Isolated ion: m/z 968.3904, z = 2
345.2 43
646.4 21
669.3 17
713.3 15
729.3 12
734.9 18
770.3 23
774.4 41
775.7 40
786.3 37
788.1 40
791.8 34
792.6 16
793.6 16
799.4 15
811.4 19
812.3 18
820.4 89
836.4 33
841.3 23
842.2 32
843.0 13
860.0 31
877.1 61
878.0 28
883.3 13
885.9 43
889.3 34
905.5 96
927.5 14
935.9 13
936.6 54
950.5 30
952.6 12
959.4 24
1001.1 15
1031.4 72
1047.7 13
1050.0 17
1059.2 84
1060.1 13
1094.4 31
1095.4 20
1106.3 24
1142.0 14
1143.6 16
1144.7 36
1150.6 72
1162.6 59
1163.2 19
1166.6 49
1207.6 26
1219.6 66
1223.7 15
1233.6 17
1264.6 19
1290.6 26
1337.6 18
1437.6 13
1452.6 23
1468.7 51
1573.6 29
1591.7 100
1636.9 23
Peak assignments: y8+ (729.3); y9+ +G (786.3); y12+ +GGM (1031.4); y13+ +M (1162.6); y14+ +A (1233.6); y15+ +G (1290.6); y16+ +M[Oxidation] (1437.6); y18+ +PG (1591.7); b1+ +[TMT6plex]-D (345.2); b4+ +PGM[Oxidation] (646.4); b6+ +GA (774.4); b7+ +M (905.5); b10+ +GGM (1150.6); b11+ +G (1207.6); b12+ +G (1264.6); b14+ +GM[Oxidation] (1468.7); y18-H2O+ (1573.6); precursor-H2O++ (959.4)
Match: [TMT6plex]-DPGM[Oxidation]GAMGGMGGGM[Oxidation]GGGMF (0.65); else [TMT6plex]-DPGM[Oxidation]GAMGGM[Oxidation]GGGMGGGMF (0.30)
The doubt is over which residue is modified.
Protein match: 60 kDa heat shock protein, mitochondrial (HSPD1, P10809) | Measured neutral mass: 1934.766 Da

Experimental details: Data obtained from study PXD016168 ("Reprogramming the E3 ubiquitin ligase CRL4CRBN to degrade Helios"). Sample organism: Homo sapiens. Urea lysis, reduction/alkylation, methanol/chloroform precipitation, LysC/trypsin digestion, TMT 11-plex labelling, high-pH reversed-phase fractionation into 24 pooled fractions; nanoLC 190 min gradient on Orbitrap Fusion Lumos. Recorded for this sample: run type: fraction series; strain: Jurkat; material: cells; health: T-cell acute lymphoblastic leukemia cell line; time: 4 hours; tmt channels: vehicle (DMSO) x3, ALV1 1 µM, ALV2 1 µM; fraction: 12. The proteins were cleaved with trypsin. Recorded with CID fragmentation (instrument: Orbitrap Fusion Lumos). Fragment masses are of low resolution, good to about 0.5 m/z.